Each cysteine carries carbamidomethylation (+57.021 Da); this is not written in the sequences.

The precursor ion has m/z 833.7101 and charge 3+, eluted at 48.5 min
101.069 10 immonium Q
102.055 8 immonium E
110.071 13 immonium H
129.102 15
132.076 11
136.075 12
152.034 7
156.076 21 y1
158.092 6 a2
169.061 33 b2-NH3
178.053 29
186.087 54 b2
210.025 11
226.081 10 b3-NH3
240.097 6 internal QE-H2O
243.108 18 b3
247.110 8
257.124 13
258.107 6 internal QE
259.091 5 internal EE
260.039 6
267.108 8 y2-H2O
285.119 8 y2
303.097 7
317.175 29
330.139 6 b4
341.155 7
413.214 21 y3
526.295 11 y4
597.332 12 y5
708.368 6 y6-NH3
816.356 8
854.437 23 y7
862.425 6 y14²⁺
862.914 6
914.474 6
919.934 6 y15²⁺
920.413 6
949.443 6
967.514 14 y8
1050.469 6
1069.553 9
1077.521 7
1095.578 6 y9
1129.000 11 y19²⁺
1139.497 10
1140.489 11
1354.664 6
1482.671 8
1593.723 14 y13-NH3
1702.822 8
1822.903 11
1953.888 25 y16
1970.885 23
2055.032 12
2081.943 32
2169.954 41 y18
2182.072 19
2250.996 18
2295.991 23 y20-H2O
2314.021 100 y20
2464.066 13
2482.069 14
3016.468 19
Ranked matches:
- GQGSSEDDLQEEEQIEQAIKEH (99%)
Mods: none
Molecular formula: C101H159N29O45
Calculated monoisotopic mass: 2498.1045 Da
Species: Homo sapiens
Observed mass: 2498.108 Da
Order taken from the database: G1-Q2, S5-E6, L9-E13, E16-Q17

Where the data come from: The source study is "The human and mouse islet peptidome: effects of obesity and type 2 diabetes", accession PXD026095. Organisms in this study: Homo sapiens and Mus musculus. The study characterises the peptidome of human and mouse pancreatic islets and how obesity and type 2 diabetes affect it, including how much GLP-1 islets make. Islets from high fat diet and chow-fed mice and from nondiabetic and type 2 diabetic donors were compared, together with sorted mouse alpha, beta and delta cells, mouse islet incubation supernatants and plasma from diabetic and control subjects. Data were acquired on peptides that had not been treated with a protease. The instrument used was Q Exactive.